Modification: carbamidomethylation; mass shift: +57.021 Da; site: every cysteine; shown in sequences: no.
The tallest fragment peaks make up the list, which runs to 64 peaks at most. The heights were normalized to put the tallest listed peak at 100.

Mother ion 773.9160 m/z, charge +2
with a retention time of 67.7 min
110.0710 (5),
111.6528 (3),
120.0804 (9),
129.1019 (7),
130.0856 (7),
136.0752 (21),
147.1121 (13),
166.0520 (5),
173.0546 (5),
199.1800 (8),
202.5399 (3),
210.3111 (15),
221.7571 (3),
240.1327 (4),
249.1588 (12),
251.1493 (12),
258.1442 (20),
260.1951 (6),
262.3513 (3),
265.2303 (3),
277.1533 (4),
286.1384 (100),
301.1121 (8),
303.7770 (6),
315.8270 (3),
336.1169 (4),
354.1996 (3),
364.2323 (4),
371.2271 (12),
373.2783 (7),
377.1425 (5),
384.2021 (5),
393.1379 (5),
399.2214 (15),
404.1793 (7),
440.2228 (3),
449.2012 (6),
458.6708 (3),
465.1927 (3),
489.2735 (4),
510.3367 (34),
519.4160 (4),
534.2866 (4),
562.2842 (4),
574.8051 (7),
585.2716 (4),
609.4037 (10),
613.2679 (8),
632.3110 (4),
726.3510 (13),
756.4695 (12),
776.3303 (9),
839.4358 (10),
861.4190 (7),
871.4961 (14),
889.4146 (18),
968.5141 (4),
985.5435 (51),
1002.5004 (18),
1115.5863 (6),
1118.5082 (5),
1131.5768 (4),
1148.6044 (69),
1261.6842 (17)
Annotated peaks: 110.07 imm. H, 120.08 imm. F, 129.10 y1-H2O, 130.09 y1-NH3, 136.08 imm. Y, 147.11 y1, 173.05 b2, 249.16 internal-LY-CO, 251.15 internal-HL, 258.14 a3, 260.20 y2, 277.15 internal-LY, 286.14 b3, 364.23 internal-HLI, 371.23 a4, 373.28 y3, 377.14 internal-NDF, 384.20 internal-FVH, 393.14 internal-YND, 399.22 b4, 510.34 y4, 534.29 a5, 562.28 b5, 574.81 y9^2, 609.40 y5, 756.47 y6, 871.50 y7, 968.51 y8-NH3, 985.54 y8, 1131.58 y9-NH3, 1148.60 y9, 1261.68 y10
Best hit: GDILYNDFVHLIK
Confidence in the match: very high
Calculated mass: 1545.8191 Da
Precursor error: -1.1 ppm
Matched intensity: 71%
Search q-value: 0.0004

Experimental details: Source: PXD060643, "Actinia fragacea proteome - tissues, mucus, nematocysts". Organism of origin: Actinia fragacea. Recorded for this sample: extract: SDT buffer protein extract, trypsin digest. Protease used: trypsin. Note that the data were acquired on Q Exactive HF with HCD fragmentation.